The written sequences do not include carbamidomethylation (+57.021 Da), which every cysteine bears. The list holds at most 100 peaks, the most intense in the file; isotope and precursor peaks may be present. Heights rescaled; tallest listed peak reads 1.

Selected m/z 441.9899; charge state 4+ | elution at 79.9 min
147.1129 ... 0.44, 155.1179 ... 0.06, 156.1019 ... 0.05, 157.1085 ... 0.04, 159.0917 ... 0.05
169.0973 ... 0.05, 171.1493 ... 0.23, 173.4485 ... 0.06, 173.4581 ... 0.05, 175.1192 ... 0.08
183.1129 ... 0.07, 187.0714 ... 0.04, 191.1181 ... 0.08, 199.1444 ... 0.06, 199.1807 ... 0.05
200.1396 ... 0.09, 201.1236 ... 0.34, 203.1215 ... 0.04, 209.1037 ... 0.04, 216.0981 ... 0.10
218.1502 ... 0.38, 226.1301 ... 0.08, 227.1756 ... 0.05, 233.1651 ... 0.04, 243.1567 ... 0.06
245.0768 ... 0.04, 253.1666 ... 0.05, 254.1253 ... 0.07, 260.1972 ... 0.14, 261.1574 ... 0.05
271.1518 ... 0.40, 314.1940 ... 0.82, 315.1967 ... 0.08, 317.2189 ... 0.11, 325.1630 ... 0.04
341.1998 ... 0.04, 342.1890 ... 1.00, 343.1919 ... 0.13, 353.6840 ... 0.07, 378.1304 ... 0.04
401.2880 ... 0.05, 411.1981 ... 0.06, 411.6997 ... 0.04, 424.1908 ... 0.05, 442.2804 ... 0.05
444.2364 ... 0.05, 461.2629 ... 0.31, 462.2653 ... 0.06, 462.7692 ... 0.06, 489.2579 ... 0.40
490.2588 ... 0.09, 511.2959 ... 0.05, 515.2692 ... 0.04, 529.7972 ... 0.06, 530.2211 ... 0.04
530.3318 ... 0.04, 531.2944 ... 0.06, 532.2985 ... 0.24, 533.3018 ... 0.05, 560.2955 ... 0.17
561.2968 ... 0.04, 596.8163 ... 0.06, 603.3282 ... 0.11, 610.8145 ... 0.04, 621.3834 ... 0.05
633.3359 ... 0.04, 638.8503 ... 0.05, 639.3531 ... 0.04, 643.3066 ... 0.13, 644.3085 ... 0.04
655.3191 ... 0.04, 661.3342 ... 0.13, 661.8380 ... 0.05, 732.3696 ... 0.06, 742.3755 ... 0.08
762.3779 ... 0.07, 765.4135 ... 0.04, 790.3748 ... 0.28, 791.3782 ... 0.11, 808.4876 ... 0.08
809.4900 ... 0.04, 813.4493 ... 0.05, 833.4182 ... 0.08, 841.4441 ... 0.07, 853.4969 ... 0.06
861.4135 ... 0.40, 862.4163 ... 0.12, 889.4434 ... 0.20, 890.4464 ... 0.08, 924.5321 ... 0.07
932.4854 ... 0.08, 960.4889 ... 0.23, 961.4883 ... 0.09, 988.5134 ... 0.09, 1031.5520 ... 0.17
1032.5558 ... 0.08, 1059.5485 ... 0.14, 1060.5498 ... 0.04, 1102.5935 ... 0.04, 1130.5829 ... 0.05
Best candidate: RNAFAFLRDEEVVAK (almost certain)
Modifications: none; Formula: C79H125N23O23; Matched intensity: 52%; Backbone bonds with an ion: 9 of 14; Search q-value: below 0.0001; From protein: Large ribosomal subunit protein bL17 (rplQ, Q8RE45); Protein positions: 64-78; Neutral mass: 1763.930 Da; Residues whose order the peaks leave open: R1-N2, L7-E10, E11-V12
Assigned peaks:
ion	m/z
y1	147.1129
int VV-CO	171.1493
int VV	199.1444
y2-H2O	200.1396
y2-NH3	201.1236
y2	218.1502
a2	243.1567
int DE	245.0768
b2-NH3	254.1253
b2	271.1518
a3	314.1940
a3 M+1	315.1967
y3	317.2189
b3-NH3	325.1630
b3	342.1890
b3 M+1	343.1919
a4	461.2629
a4 M+1	462.2653
b4	489.2579
b4 M+1	490.2588
y9²⁺	529.7972
int RDEE	530.2211
a5	532.2985
a5 M+1	533.3018
b5	560.2955
b5 M+1	561.2968
y10²⁺	603.3282
b10²⁺	610.8145
y11²⁺	638.8503
y11²⁺ M+1	639.3531

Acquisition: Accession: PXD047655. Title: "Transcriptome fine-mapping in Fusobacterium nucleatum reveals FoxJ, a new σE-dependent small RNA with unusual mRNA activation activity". The sample originates from Fusobacterium nucleatum subsp. nucleatum ATCC 23726. Peptides were generated by digestion with trypsin. Instrument = Orbitrap Fusion; fragmentation = HCD.